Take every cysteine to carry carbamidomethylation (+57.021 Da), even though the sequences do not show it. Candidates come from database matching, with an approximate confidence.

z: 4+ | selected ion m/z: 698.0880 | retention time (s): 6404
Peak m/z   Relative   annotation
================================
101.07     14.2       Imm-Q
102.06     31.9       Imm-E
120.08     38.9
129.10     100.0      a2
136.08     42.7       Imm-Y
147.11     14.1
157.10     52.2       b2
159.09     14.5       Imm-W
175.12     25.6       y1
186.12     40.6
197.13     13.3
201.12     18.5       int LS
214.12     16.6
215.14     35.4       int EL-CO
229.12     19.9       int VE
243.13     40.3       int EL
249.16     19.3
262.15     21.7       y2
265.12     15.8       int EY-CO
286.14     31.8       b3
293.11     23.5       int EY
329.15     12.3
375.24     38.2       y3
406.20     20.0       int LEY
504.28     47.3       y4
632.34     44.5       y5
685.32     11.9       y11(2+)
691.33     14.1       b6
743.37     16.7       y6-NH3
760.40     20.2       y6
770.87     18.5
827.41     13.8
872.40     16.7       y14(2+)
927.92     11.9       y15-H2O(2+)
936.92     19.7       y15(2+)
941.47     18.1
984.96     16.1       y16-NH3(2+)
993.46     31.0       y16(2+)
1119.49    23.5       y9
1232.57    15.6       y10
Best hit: GVELEYILETWSHLDEDQQELSR
Chance of being right: 99%
Explained intensity: 80%
Cleavages seen: 15 of 22
Species: Homo sapiens

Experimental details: Taxon: Homo sapiens. Conditions of this sample: material: bladder tissue; method: LC-MS/MS, Q Exactive HF. Digestion of the proteins employed trypsin. Acquired with HCD fragmentation.